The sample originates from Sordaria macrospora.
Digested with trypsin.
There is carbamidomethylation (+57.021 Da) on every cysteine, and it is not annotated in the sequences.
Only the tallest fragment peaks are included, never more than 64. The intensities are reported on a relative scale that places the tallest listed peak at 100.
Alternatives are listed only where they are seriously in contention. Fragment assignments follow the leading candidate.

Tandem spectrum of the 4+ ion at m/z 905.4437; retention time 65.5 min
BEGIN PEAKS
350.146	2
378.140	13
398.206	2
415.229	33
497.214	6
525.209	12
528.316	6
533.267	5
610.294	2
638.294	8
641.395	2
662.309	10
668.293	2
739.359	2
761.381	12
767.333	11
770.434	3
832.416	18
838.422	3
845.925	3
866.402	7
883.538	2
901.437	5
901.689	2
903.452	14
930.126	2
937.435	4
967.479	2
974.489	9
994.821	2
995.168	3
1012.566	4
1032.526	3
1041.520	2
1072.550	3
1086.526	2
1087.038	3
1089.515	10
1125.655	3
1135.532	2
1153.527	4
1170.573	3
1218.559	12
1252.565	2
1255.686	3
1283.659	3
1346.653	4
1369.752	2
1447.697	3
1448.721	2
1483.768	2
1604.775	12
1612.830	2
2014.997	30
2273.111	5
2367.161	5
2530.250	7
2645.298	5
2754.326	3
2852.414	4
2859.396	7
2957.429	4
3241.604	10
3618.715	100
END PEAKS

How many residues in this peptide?
Its length is 33 residues.

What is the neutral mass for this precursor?
A neutral mass of 3617.746 Da follows from (m/z − 1.00728) × 4.

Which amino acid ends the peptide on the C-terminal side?
Residue: arginine (R).

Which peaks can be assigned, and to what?
533.267 y5
662.309 y6
761.381 y7
832.416 y8
903.452 y9
974.489 y10
1089.515 y11
1218.559 y12
1346.653 y13
1447.697 y14
2014.997 y19
2367.161 y22
2852.414 y27
3241.604 y30
378.140 b3
525.209 b4
638.294 b5
767.333 b6
866.402 b7
937.435 b8
1153.527 b10
1252.565 b11
1604.775 b14
1086.526 b19(2+)
2273.111 b20
2530.250 b22
2645.298 b23
2957.429 b27
901.437 y17-NH3(2+)
350.146 a3
497.214 a4
610.294 a5

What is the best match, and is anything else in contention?
[-17.0265]-QEHFLEVASEVSHKPVEEITKEDAAAVESAEAR - firm, 99%
Probable second peptide in the scan: VVENNELELEIIPNGK, charge 2, m/z 905.48; its peaks: y4 415.229, y5 528.316, y6 641.395, y9 1012.566, y10 1125.655